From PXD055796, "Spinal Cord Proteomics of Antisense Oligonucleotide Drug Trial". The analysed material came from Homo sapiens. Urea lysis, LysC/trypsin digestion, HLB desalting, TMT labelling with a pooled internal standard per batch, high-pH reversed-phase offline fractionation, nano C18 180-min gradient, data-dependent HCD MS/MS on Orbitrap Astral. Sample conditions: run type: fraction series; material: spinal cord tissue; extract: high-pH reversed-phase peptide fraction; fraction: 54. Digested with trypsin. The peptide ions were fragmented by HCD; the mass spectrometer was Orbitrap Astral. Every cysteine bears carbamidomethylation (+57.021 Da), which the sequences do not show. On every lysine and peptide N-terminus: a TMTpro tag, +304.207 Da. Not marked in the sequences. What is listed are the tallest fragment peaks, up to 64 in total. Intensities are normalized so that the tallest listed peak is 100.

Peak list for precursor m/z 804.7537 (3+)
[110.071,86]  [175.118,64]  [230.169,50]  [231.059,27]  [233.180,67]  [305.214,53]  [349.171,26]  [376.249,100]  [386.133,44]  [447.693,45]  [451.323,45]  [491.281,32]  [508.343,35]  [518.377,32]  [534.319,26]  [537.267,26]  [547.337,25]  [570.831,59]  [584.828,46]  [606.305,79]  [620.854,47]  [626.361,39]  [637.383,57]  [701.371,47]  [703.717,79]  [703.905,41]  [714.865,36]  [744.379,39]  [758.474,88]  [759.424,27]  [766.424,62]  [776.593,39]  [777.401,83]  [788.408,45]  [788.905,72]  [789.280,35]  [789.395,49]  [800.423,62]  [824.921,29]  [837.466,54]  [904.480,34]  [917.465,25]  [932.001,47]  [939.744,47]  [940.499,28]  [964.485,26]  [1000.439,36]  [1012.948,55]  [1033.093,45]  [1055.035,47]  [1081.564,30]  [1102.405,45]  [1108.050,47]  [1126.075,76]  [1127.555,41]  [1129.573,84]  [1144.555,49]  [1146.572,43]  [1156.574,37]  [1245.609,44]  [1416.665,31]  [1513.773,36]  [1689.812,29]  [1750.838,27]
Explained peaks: 451.323 y1 +K; 508.343 y2 +G; 637.383 y3 +E; 766.424 y4 +E; 837.466 y5 +A; 1144.555 y7 +CF; 1245.609 y8 +T; 376.249 b1 +A; 491.281 b2 +D; 606.305 b3 +D; 714.865 b7(2+); 788.408 b8(2+) +F; 1127.555 y7-NH3; 305.214 cleaved tag; 788.905 b8(2+)+i
What it could be:
- ADDKETCFAEEGK - 99%
Modified residues: only the fixed ones | Calculated monoisotopic mass: 2411.2460 Da | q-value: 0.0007 | Organism: Homo sapiens